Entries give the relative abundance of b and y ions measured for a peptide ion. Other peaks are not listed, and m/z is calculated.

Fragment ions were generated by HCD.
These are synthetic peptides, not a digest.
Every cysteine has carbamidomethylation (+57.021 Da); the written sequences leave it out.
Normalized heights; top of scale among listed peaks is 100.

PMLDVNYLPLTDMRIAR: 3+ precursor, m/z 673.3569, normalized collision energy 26
175.12 [3] "y1"
229.10 [35] "b2"
323.69 [11] "y5 2+"
342.18 [11] "b3"
457.21 [16] "b4"
536.80 [11] "y9 2+"
556.28 [5] "b5"
593.34 [11] "y10 2+"
646.38 [3] "y5"
674.87 [16] "y11 2+"
731.90 [41] "y12 2+"
781.43 [32] "y13 2+"
838.94 [51] "y14 2+"
895.49 [100] "y15 2+"
961.01 [30] "y16 2+"

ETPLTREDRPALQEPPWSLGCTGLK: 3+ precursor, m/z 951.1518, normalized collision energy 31
147.11 [75] "y1"
260.20 [25] "y2"
317.22 [38] "y3"
418.27 [38] "y4"
608.31 [38] "y11 2+"
635.32 [38] "y6"
748.40 [25] "y7"
754.40 [25] "b13 2+"
818.92 [100] "b14 2+"
835.43 [12] "y8"
942.45 [62] "b8"
955.50 [25] "y17 2+"
1009.01 [38] "b17 2+"
1052.53 [25] "b18 2+"
1109.07 [25] "b19 2+"
1118.57 [12] "y10"
1137.58 [38] "b20 2+"
1215.62 [50] "y11"
1217.59 [25] "b21 2+"
1296.63 [25] "b23 2+"

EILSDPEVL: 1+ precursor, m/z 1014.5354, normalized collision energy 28
132.10 [1] "y1"
231.17 [5] "y2"
243.13 [20] "b2"
356.22 [10] "b3"
360.21 [2] "y3"
443.25 [3] "b4"
457.27 [100] "y4"
558.28 [17] "b5"
572.29 [9] "y5"
655.33 [2] "b6"
659.32 [3] "y6"
772.41 [5] "y7"
784.37 [12] "b7"
883.44 [24] "b8"